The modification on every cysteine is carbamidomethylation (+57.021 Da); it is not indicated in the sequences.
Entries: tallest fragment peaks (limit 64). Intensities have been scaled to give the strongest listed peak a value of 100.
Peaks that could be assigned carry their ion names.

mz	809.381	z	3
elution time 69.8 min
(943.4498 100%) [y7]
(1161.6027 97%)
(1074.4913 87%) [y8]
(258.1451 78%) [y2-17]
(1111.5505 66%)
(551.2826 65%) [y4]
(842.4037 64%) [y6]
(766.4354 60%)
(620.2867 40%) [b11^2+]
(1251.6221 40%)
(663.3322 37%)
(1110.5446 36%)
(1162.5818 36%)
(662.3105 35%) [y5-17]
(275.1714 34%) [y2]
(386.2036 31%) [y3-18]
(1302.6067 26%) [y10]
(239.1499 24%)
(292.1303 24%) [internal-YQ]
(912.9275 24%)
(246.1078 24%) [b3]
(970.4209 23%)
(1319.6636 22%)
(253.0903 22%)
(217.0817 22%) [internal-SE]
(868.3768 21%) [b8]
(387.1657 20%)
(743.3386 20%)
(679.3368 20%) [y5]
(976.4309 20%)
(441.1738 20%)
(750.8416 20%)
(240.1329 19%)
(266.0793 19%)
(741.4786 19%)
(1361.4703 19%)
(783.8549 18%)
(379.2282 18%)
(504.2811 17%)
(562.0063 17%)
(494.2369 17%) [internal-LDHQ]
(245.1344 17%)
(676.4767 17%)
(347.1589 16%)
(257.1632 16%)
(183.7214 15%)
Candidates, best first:
* TGSELDHQKQDLMTYQFEQK, 99%
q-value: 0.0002; From protein: Leukotriene A(4) hydrolase (NEMVEDRAFT_v1g247046, A7SS27); Residues: 174-193; Observed mass: 2425.121 Da; Residues whose order the peaks leave open: T1-S3, E4-Q8, K9-Q10, F17-E18, Q19-K20

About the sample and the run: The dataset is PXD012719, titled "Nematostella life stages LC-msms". Species of origin: Nematostella vectensis. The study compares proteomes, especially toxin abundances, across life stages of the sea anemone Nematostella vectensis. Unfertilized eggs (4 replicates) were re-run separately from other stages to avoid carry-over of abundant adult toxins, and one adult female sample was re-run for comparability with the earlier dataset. The proteins had been digested by trypsin. Instrument and fragmentation method: Q Exactive, HCD.